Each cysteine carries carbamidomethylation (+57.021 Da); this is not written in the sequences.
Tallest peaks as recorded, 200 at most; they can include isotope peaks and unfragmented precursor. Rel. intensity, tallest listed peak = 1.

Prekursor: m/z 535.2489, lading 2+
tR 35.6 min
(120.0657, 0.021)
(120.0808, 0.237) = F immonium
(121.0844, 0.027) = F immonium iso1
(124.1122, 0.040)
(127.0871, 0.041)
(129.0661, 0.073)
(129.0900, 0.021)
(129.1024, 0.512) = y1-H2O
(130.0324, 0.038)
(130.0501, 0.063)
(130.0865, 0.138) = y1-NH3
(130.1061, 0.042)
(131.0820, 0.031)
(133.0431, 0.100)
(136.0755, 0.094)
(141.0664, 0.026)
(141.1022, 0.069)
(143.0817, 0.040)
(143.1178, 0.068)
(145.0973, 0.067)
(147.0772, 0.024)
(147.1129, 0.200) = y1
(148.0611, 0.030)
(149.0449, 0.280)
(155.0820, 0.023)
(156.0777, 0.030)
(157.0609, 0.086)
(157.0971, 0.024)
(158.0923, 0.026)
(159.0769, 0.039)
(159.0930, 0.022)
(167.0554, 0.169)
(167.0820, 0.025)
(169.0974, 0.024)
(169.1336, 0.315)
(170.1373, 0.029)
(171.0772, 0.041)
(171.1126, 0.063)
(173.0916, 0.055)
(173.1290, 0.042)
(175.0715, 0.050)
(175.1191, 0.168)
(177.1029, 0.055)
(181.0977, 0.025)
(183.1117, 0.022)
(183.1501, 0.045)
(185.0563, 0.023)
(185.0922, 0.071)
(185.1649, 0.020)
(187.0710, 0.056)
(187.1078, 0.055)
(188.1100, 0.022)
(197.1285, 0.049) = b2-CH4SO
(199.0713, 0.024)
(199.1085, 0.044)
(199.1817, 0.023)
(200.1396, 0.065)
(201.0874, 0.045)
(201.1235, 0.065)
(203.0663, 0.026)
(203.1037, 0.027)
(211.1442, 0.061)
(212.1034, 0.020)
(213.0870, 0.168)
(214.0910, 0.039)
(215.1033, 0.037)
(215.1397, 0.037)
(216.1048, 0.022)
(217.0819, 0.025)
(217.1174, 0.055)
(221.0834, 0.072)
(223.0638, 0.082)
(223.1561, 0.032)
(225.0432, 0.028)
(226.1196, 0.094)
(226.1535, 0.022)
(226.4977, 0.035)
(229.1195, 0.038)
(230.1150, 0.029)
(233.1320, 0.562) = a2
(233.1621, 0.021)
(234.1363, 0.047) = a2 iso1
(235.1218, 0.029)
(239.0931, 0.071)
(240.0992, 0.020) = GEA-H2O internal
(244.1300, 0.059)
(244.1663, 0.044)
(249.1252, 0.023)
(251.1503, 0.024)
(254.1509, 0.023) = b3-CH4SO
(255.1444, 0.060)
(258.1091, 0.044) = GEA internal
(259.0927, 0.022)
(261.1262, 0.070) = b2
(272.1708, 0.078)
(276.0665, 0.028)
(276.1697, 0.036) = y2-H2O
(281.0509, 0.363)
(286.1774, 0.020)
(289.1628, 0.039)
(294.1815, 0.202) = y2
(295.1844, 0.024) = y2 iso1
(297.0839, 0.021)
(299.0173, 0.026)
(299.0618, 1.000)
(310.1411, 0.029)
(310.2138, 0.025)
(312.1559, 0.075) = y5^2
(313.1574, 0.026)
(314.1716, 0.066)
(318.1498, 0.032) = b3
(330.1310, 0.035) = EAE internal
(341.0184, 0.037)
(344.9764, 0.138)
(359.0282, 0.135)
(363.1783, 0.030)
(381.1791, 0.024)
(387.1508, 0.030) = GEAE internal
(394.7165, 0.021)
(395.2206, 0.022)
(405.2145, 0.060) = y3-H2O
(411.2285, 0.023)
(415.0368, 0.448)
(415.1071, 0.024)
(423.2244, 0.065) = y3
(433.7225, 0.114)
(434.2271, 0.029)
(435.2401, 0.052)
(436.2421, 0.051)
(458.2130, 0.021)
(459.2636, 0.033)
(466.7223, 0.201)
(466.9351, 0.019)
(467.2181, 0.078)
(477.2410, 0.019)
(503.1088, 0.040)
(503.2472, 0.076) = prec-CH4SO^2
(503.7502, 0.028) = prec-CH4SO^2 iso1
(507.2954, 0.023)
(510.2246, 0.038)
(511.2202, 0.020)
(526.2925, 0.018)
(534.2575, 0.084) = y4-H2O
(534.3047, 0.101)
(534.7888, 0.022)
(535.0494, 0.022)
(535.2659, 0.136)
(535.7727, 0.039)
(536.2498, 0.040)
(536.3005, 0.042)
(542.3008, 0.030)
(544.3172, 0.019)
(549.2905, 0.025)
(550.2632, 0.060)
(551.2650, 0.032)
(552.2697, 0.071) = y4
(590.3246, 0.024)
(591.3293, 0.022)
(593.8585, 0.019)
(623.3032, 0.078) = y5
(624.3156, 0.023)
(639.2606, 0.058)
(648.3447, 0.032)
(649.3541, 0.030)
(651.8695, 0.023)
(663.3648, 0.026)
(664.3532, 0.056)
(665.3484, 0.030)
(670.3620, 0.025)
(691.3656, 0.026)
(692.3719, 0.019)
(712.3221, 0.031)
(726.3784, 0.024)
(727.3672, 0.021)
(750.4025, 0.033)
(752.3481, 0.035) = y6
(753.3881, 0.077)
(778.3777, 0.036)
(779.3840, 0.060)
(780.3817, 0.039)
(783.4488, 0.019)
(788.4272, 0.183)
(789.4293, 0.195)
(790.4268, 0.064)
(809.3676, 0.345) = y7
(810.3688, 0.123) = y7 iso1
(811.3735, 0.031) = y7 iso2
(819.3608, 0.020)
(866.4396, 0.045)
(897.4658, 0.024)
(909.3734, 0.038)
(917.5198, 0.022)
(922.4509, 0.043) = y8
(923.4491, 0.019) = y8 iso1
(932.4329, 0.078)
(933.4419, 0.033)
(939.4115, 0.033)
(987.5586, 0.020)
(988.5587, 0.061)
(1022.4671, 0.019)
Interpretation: M[Oxidation]IGEAEEFK
Probability: 99%
Alternative assignments: -
Share of listed intensity explained: 26%; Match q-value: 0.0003; Source protein: Heat shock protein ssb1 (SSB1, A0ABP0D3D5); Position in protein: 523-531; Neutral mass: 1068.483 Da

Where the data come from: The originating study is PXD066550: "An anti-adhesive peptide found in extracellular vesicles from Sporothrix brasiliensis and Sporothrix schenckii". Origin (species): Sporothrix sp. Digest: trypsin. MS2 spectra: HCD, acquired on Orbitrap Exploris 480.